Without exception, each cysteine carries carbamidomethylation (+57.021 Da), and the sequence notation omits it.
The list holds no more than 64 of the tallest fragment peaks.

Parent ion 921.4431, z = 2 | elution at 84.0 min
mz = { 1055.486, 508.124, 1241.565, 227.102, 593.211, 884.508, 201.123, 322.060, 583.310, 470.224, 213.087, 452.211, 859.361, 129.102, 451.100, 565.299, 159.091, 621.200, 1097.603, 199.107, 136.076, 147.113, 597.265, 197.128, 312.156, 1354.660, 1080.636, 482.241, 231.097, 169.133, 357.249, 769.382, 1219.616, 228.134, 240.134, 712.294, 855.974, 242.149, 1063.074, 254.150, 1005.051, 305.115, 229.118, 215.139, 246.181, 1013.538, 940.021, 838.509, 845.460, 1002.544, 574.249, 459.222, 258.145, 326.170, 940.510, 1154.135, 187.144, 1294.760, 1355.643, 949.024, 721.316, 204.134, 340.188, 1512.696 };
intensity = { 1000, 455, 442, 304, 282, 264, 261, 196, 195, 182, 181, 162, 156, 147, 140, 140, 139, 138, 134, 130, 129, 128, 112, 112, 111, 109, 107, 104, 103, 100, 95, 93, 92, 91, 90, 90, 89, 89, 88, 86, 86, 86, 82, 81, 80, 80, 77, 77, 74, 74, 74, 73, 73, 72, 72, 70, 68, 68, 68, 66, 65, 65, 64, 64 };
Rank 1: ETVGTLWPVFDDFMGK, near certain, 99%
PTMs: none
Precursor error: +0.6 ppm
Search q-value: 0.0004
Protein's organism: Psylliodes chrysocephalus
Measured neutral mass: 1840.872 Da
Labelled peaks: 147.113: y(1), 204.134: y(2), 482.241: y(4), 597.265: y(5), 712.294: y(6), 859.361: y(7), 1055.486: y(9), 1241.565: y(10), 1354.660: y(11), 1512.696: y(13), 231.097: b(2), 129.102: y(1)-H2O, 213.087: b(2)-H2O, 312.156: b(3)-H2O, 470.224: b(5)-H2O, 583.310: b(6)-H2O, 769.382: b(7)-H2O, 240.134: int. TVG-H2O, 258.145: int. TVG, 459.222: int. PVFD, 574.249: int. PVFDD, 721.316: int. PVFDDF, 159.091: W immonium

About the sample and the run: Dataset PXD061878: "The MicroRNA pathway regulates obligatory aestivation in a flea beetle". Sample organism: Psylliodes chrysocephalus. Sample details: material: whole body, adult females (pool of 4). Proteins were digested with trypsin. Fragmentation: HCD; instrument: Q Exactive.